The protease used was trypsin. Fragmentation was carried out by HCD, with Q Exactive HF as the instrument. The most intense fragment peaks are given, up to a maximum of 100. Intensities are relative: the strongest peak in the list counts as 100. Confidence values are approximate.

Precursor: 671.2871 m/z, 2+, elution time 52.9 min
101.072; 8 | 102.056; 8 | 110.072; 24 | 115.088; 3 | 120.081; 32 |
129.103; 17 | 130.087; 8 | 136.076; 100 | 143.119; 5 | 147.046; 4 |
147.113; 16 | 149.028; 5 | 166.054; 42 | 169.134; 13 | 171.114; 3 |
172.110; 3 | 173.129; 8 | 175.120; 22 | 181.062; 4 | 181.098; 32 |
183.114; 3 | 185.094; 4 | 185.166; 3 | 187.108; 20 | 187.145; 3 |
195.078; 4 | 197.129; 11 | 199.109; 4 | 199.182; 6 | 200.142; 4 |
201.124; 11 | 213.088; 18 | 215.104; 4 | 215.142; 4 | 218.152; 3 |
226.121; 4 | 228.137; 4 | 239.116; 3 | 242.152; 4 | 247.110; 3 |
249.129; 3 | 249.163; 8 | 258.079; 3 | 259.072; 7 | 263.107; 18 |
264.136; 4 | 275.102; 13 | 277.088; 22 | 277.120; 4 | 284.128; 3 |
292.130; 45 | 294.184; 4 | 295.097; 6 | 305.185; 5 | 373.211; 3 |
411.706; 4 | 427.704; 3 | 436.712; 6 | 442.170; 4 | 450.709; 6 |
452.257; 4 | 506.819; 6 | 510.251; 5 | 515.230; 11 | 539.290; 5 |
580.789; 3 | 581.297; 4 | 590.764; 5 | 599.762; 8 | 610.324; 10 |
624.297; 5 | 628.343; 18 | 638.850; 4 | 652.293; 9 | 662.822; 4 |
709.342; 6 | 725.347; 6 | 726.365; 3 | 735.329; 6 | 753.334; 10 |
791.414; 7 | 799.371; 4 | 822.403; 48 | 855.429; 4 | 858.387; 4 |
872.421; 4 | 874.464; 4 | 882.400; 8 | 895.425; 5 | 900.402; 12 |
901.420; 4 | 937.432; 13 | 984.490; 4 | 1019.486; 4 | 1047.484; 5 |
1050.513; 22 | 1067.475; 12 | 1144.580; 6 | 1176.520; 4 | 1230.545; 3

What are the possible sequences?
DVYHHTFFEM(ox)
Conf.: 99%

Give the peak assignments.
| m/z | ion |
|---|---|
| 102.056 | Imm-E |
| 110.072 | Imm-H |
| 120.081 | Imm-F |
| 136.076 | Imm-Y |
| 166.054 | y1 |
| 187.108 | a2 |
| 215.104 | b2 |
| 277.088 | y2-H2O |
| 295.097 | y2 |
| 442.170 | y3 |
| 450.709 | b7 2+ |
| 515.230 | b4 |
| 624.297 | a5 |
| 652.293 | b5 |
| 725.347 | a6 |
| 735.329 | b6-H2O |
| 753.334 | b6 |
| 882.400 | b7-H2O |
| 900.402 | b7 |
| 1019.486 | a8 |
| 1047.484 | b8 |
| 1176.520 | b9 |

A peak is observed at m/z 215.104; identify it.
mz=215.104; ion=b2; description=the first 2 residues (DV), charge 1+

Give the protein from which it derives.
Alanine--tRNA ligase, cytoplasmic (AARS1, P49588), residues 91 to 100.

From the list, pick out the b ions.
b2, b4, b5, b6, b7, b8 and b9.